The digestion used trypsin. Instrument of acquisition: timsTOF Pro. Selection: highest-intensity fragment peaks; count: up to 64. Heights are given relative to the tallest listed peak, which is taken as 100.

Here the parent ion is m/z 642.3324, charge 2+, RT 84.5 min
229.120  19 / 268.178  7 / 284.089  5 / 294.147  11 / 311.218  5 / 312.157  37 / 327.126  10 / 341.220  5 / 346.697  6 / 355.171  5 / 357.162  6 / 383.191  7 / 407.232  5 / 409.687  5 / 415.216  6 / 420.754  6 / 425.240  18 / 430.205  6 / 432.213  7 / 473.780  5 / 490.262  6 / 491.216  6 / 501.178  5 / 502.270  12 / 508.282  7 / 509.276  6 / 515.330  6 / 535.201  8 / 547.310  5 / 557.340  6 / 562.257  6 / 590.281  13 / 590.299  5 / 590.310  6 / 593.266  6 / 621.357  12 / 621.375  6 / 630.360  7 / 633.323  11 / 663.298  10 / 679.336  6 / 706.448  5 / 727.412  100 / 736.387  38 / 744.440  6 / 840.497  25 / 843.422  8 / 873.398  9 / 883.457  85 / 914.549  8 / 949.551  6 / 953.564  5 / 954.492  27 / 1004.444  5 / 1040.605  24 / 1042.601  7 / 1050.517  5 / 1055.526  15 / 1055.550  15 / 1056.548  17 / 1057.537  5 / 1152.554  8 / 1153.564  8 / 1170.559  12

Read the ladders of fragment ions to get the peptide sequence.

The precursor has m/z 642.3324 and charge 2+, which gives a neutral mass of 1282.650 Da.

y ions read from the C-terminal end; the starting point is water plus a proton (19.018):
y? 508.282: +489.264 = an open gap
y? 621.357: +113.075 = L/I
y? 736.387: +115.030 = D
y? 883.457: +147.070 = F
y? 954.492: +71.035 = A
y? 1055.550: +101.058 = T
y? 1170.559: +115.009 = D
From the last y ion to the intact peptide (MH+): 113.10 = L/I

Reading from the N-terminal end, the b series starts at a proton (1.007):
b2 229.120: +228.113 = tentatively D + L/I, or E + V, or M + P, order unknown
b? 663.298: +434.178 = an open gap

What the steps support is LDTAFDL{489.264}; they leave the rest open. Any L could be I.

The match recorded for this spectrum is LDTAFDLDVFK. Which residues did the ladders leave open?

489.264 = DVFK (calculated 489.259)
Calculated mass 1282.645 Da; observed 1282.650 Da.

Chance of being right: 0.99
Interpreted peaks: [(508.282, "y4"), (621.357, "y5"), (736.387, "y6"), (883.457, "y7"), (954.492, "y8"), (1055.550, "y9"), (1170.559, "y10"), (229.120, "b2"), (663.298, "b6"), (490.262, "y4-H2O"), (1152.554, "y10-H2O"), (1153.564, "y10-NH3"), (312.157, "b3-H2O"), (383.191, "b4-H2O"), (873.398, "b8-H2O"), (633.323, "parent-H2O^2"), (491.216, "int(FDLD)"), (1056.548, "y9 iso1")]